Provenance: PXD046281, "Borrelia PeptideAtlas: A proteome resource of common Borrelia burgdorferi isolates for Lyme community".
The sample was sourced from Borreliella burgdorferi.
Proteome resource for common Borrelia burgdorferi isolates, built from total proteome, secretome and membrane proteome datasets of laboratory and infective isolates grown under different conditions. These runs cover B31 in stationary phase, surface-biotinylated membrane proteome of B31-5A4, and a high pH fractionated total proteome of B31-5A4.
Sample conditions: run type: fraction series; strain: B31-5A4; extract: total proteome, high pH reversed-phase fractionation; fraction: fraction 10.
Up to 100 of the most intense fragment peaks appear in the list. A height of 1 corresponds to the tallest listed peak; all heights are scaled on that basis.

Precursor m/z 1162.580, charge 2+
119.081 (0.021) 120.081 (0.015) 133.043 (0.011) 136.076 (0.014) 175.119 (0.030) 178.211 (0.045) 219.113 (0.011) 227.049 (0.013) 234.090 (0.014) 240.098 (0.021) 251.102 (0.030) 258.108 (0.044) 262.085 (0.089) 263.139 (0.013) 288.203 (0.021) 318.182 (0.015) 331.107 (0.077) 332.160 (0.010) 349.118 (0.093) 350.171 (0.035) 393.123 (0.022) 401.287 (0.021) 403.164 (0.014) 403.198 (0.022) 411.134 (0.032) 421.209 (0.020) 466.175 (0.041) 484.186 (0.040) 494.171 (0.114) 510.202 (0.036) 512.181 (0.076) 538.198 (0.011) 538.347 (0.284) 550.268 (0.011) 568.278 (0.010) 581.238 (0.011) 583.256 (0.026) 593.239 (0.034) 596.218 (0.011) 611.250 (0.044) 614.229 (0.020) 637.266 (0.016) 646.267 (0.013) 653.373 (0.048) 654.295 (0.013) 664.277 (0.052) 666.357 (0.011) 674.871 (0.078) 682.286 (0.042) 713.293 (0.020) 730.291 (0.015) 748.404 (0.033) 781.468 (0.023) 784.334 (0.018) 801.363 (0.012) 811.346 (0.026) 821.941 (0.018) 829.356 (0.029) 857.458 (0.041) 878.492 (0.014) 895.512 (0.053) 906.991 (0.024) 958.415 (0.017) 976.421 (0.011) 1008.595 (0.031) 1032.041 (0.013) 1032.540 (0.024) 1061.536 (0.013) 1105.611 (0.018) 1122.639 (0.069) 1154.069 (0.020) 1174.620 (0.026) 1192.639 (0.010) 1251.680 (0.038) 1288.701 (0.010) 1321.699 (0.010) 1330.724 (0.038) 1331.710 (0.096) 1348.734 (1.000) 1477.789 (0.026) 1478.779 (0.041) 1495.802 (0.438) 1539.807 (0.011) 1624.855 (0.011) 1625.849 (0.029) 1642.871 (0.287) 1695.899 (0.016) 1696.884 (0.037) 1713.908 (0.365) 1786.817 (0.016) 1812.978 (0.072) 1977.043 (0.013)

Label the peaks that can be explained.
m/z 175.119: y1+
m/z 288.203: y2+
m/z 401.287: y3+
m/z 538.347: y4+
m/z 653.373: y5+
m/z 781.468: y6+
m/z 895.512: y7+
m/z 1008.595: y8+
m/z 1122.639: y9+
m/z 1251.680: y10+
m/z 1348.734: y11+
m/z 674.871: y11++
m/z 1495.802: y12+
m/z 748.404: y12++
m/z 1642.871: y13+
m/z 821.941: y13++
m/z 1713.908: y14+
m/z 857.458: y14++
m/z 1812.978: y15+
m/z 906.991: y15++
m/z 1032.041: y17++
m/z 262.085: b2+
m/z 349.118: b3+
m/z 512.181: b4+
m/z 611.250: b5+
m/z 682.286: b6+
m/z 829.356: b7+
m/z 976.421: b8+
m/z 1786.817: b15+
m/z 878.492: y7-NH3+
m/z 1105.611: y9-NH3+
m/z 1330.724: y11-H2O+
m/z 1331.710: y11-NH3+
m/z 666.357: y11-NH3++
m/z 1477.789: y12-H2O+
m/z 1478.779: y12-NH3+
m/z 1624.855: y13-H2O+
m/z 1625.849: y13-NH3+
m/z 1695.899: y14-H2O+
m/z 1696.884: y14-NH3+
m/z 331.107: b3-H2O+
m/z 494.171: b4-H2O+
m/z 593.239: b5-H2O+
m/z 664.277: b6-H2O+
m/z 811.346: b7-H2O+
m/z 958.415: b8-H2O+
m/z 234.090: a2+
m/z 484.186: a4+
m/z 583.256: a5+
m/z 654.295: a6+
m/z 801.363: a7+
m/z 1154.069: precursor-NH3++
m/z 219.113: AF internal
m/z 251.102: SY internal
m/z 263.139: YV internal
m/z 318.182: VAF internal
m/z 332.160: SYV-H2O internal
m/z 350.171: SYV internal
m/z 393.123: C(cam)SY-H2O internal
m/z 411.134: C(cam)SY internal
m/z 421.209: SYVA internal
m/z 510.202: C(cam)SYV internal
m/z 568.278: PENLN internal
m/z 120.081: imm. F
m/z 133.043: imm. C(cam)
m/z 136.076: imm. Y
m/z 1032.540: y17++ iso1

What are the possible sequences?
TC(cam)SYVAFFPENLNKDHLLR [almost certain]

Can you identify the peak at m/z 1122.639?
Assignment for m/z 1122.639: y9+, i.e. the last 9 residues (NLNKDHLLR), charge 1+.

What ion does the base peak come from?
The annotation at m/z 1348.734 is y11+, which stands for the last 11 residues (PENLNKDHLLR), charge 1+.

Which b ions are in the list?
b2, b3, b4, b5, b6, b7, b8 and b15.

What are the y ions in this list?
y1, y2, y3, y4, y5, y6, y7, y8, y9, y10, y11, y12, y13, y14, y15 and y17.